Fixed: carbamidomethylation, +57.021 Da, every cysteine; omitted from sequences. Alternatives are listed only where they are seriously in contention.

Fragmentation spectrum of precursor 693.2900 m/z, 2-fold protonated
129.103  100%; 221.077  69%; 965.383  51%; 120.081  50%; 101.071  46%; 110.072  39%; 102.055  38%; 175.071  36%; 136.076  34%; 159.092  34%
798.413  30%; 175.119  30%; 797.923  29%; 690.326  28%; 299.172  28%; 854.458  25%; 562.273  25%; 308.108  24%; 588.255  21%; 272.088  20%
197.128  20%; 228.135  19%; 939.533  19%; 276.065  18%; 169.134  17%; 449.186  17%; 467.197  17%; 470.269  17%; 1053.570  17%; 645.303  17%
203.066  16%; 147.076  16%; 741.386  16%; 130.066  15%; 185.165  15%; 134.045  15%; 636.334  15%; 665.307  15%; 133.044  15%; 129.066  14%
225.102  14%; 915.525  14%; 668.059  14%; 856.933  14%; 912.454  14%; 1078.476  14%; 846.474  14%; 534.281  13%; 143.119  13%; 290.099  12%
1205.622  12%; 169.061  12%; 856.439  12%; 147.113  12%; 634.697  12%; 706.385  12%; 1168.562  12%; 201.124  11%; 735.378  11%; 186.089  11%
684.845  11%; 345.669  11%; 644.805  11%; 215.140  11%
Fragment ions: 101.071: Imm-Q, 120.081: Imm-F, 133.044: Imm-C(cam), 134.045: y1, 203.066: y2-H2O, 221.077: y2, 290.099: y3-H2O, 308.108: y3, 449.186: b4, 562.273: b5, 690.326: b6, 965.383: b8, 1078.476: b9
Rank 1: FGPM(+15.99)IQCDLSSD, very likely / FGP(+15.99)MIQCDLSSD, long shot
Positional isomers that this scan does not fully resolve.
Modified residues: oxidation on M4 | Chemical formula: C57H88N14O22S2 | Error: +1.1 ppm | Share of listed intensity explained: 28% | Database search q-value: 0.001

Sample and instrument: Sample details: material: tempeh; extract: SDS lysate, S-Trap tryptic peptides. The peptides come from proteins digested with trypsin. Instrument: Orbitrap Exploris 480, HCD.